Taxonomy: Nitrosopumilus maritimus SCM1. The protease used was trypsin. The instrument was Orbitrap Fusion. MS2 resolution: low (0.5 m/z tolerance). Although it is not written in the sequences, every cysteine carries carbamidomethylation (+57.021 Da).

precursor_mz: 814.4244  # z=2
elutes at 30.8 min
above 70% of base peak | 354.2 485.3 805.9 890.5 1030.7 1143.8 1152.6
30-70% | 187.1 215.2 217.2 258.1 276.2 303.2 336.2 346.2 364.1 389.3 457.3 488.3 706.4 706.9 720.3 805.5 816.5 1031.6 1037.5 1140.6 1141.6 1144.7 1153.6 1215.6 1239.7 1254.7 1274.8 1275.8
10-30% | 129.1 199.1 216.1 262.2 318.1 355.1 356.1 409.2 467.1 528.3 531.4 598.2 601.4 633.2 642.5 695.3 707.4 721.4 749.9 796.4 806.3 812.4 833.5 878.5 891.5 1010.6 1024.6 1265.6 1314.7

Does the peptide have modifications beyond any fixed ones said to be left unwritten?
No.

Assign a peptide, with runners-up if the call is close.
1. ESHMIDVSQLVIEK - 99%

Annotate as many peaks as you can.
y1-H2O+ (129.1); b2-H2O+ (199.1); b2+ (217.2); y2+ (276.2); b3-H2O+ (336.2); b3+ (354.2); b3+ 13C (355.1); y3+ (389.3); a4+ (457.3); b4-H2O+ (467.1); b4+ (485.3); y4+ (488.3); y5+ (601.4); b6-H2O+ (695.3); y12++ (706.4); y13++ (749.9); precursor-H2O++ (805.9); b7+ (812.4); y7+ (816.5); b9-NH3+ (1010.6); y9+ (1030.7); y9+ 13C (1031.6); b10+ (1140.6); y10+ (1143.8); y10+ 13C (1144.7); b11+ (1239.7); y11+ (1274.8); y11+ 13C (1275.8)

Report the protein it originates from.
Exosome complex component Rrp42 (rrp42, A9A5D0), residues 116 to 129.